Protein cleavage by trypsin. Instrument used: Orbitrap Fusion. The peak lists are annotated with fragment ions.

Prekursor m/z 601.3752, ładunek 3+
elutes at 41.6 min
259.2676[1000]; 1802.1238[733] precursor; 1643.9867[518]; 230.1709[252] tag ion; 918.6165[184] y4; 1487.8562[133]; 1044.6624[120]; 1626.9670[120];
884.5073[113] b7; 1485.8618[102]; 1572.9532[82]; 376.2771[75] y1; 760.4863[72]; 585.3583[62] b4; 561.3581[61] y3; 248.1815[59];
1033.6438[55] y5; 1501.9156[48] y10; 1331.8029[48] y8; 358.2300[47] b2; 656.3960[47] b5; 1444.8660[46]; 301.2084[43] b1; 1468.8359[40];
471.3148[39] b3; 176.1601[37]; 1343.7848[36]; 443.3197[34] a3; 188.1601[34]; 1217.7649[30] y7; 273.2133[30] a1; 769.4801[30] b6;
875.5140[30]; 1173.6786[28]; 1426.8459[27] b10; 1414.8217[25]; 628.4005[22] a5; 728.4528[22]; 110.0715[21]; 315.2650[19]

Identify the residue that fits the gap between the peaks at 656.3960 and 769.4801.
Observed 113.0841, residue mass 113.0841, matched to leucine or isoleucine (L/I).

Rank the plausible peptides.
[TMT6plex]-AGINAIDK[TMT6plex]GQK[TMT6plex] (0.99)

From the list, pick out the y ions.
y1, y3, y4, y5, y7, y8 and y10.

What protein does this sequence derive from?
Arginine transport system permease protein ArtQ (artQ, P54536), residues 110 to 120.

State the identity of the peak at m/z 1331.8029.
The ion observed at m/z 1331.8029 is y8. It represents the last 8 residues (NAIDKGQK), charge 1+.